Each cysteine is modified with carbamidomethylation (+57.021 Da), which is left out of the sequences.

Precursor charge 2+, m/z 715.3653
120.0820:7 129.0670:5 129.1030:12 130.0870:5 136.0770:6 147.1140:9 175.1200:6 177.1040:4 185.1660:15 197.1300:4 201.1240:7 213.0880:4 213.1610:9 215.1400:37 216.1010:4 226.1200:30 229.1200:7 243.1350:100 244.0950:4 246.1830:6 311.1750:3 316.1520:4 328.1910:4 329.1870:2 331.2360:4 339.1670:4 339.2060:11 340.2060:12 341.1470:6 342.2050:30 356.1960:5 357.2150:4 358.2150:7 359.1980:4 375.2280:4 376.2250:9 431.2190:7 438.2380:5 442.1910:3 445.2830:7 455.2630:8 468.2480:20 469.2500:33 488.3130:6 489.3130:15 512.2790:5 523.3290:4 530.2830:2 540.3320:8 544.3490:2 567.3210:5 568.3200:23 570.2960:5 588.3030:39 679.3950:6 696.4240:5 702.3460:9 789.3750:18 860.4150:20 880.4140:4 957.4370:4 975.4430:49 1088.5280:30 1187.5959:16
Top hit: IEVIDASNPDQTK (0.99)
Mods: none; Theoretical neutral mass: 1428.7096 Da; Precursor mass error: +4.5 ppm; Intensity explained: 61%; Backbone bonds with an ion: 9 of 12
Peaks accounted for: 147.1140 (y1) | 376.2250 (y3) | 588.3030 (y5) | 702.3460 (y6) | 789.3750 (y7) | 860.4150 (y8) | 975.4430 (y9) | 1088.5280 (y10) | 1187.5959 (y11) | 243.1350 (b2) | 342.2050 (b3) | 129.1030 (y1-18) | 130.0870 (y1-17) | 359.1980 (y3-17) | 570.2960 (y5-18) | 957.4370 (y9-18) | 215.1400 (a2) | 185.1660 (int VI-28) | 201.1240 (int EV-28) | 213.0880 (int PD) | 213.1610 (int VI) | 216.1010 (int DQ-28) | 229.1200 (int EV) | 244.0950 (int DQ) | 328.1910 (int VID) | 341.1470 (int PDQ)

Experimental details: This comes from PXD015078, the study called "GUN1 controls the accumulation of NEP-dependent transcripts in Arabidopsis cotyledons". organism=Arabidopsis thaliana. Experimental condition: strain: Col-0; genotype: wild type; material: seedlings (cotyledons); treatment: lincomycin; time: 6 days after sowing; extract: soluble protein fraction. The proteins underwent trypsin digestion. The spectra were recorded on Q Exactive.